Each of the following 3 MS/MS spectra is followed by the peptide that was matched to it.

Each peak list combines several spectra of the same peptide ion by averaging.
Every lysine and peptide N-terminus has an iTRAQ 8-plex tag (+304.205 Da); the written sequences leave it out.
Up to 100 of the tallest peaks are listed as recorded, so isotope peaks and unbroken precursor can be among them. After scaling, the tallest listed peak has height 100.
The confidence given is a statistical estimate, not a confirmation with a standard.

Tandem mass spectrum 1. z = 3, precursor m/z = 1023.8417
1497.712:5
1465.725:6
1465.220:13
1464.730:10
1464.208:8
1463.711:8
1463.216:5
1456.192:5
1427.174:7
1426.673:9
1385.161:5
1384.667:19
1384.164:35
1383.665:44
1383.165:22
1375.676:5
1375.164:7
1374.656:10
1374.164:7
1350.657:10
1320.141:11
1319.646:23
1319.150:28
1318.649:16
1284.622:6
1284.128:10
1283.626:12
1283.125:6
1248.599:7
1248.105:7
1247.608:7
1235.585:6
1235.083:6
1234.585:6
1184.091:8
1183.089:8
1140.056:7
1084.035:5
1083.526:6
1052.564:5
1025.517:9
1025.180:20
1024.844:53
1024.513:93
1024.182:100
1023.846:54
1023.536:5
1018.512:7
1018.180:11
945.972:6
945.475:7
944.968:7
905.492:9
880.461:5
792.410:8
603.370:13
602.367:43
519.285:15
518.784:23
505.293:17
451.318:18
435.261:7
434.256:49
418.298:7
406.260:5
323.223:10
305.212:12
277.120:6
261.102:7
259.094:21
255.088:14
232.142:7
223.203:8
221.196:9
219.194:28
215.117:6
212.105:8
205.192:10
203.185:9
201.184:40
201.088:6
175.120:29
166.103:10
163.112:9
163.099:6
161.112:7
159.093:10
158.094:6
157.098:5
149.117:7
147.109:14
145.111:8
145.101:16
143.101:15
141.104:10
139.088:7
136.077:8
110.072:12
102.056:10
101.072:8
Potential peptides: {"EAAESLFENLFFSEDRYDLSAVGR": "99%"}
Modifications: only the fixed ones
Molecular formula: C130[13C]7H205N34[15N]O45
Theoretical neutral mass: 3068.5034 Da
Cleavages seen: 13 of 23
Peak identities:
175.120: y(1)
232.142: y(2)
602.367: y(6)
880.461: y(8)
518.784: y(9) 2+
944.968: y(16) 2+
1183.089: y(20) 2+
1247.608: y(21) 2+
1283.125: y(22) 2+
1318.649: y(23) 2+
434.256: b(1)
505.293: b(2)
792.410: b(5)
905.492: b(6)
1052.564: b(7)
1234.585: b(18) 2+
158.094: y(1)-NH3
215.117: y(2)-NH3
1350.657: y(12)-NH3
1497.712: y(13)-NH3
406.260: a(1)
1018.180: precursor-NH3 3+
1023.846: precursor 3+
102.056: E immonium
136.077: Y immonium
305.212: whole tag
435.261: b(1) isotope
519.285: y(9) 2+ isotope
603.370: y(6) isotope
945.475: y(16) 2+ isotope
945.972: y(16) 2+ 2nd isotope
1018.512: precursor-NH3 3+ isotope
1024.182: precursor 3+ isotope
1024.513: precursor 3+ 2nd isotope
1024.844: precursor 3+ 3rd isotope
1235.083: b(18) 2+ isotope
1235.585: b(18) 2+ 2nd isotope
1248.105: y(21) 2+ isotope
1248.599: y(21) 2+ 2nd isotope
1283.626: y(22) 2+ isotope
1284.128: y(22) 2+ 2nd isotope
1284.622: y(22) 2+ 3rd isotope
1319.150: y(23) 2+ isotope
1319.646: y(23) 2+ 2nd isotope
1320.141: y(23) 2+ 3rd isotope

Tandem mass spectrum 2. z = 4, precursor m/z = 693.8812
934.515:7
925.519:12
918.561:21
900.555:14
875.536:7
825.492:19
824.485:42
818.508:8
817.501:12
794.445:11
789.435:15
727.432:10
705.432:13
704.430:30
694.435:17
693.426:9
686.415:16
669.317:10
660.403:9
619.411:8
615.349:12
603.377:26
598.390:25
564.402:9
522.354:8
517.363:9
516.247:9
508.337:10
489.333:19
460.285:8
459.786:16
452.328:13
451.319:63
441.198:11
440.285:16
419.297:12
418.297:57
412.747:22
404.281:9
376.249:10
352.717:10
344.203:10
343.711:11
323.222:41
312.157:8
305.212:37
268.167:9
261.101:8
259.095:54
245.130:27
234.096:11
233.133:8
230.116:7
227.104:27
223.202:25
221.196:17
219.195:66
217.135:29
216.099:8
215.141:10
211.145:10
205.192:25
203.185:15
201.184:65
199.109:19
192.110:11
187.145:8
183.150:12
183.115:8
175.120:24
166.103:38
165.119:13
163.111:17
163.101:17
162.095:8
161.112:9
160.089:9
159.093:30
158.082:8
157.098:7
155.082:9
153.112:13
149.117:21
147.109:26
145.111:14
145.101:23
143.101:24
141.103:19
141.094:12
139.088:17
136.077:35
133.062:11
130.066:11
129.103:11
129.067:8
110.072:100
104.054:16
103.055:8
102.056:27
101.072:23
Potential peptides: {"IANTLTPFVGDANTQTPEFK": "99%"}
Modifications: only the fixed ones
Molecular formula: C111[13C]14H198N30[15N]2O38
Theoretical neutral mass: 2771.4955 Da
Cleavages seen: 11 of 19
Peak identities:
451.319: y(1)
598.390: y(2)
727.432: y(3)
824.485: y(4)
412.747: y(4) 2+
925.519: y(5)
418.297: b(1)
489.333: b(2)
603.377: b(3)
704.430: b(4)
817.501: b(5)
918.561: b(6)
686.415: b(4)-H2O
900.555: b(6)-H2O
344.203: internal-PFV
516.247: internal-PFVGD
101.072: Q immonium
102.056: E immonium
305.212: whole tag
419.297: b(1) isotope
452.328: y(1) isotope
705.432: b(4) isotope
818.508: b(5) isotope
825.492: y(4) isotope

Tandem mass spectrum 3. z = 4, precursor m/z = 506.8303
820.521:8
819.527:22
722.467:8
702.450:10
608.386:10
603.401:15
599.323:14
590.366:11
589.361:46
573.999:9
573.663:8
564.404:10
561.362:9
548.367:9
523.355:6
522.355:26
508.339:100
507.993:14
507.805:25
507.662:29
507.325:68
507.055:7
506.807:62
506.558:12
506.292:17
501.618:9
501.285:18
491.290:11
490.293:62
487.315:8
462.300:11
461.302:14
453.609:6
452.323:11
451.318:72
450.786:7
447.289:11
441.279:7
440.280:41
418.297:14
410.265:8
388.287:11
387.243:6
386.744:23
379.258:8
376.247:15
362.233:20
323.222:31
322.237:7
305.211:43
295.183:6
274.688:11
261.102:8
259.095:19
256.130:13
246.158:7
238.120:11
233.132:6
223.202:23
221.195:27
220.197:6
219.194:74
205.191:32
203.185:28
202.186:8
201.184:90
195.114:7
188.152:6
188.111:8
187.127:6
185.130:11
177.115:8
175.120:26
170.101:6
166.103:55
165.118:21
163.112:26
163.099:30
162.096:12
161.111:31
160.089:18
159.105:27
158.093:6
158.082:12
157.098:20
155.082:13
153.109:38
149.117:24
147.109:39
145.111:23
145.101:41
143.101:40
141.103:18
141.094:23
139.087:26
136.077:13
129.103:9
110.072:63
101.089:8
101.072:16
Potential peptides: {"GQVLAKPGTIK": "99%"}
Modifications: only the fixed ones
Molecular formula: C71[13C]21H162N23[15N]3O23
Theoretical neutral mass: 2023.2922 Da
Cleavages seen: 8 of 10
Peak identities:
451.318: y(1)
564.404: y(2)
722.467: y(4)
819.527: y(5)
410.265: y(5) 2+
362.233: b(1)
490.293: b(2)
589.361: b(3)
702.450: b(4)
603.401: b(6) 2+
561.362: a(3)
101.072: Q immonium
305.211: whole tag
452.323: y(1) isotope
491.290: b(2) isotope
590.366: b(3) isotope
820.521: y(5) isotope

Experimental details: The sample derives from Escherichia coli. Fragmentation = HCD.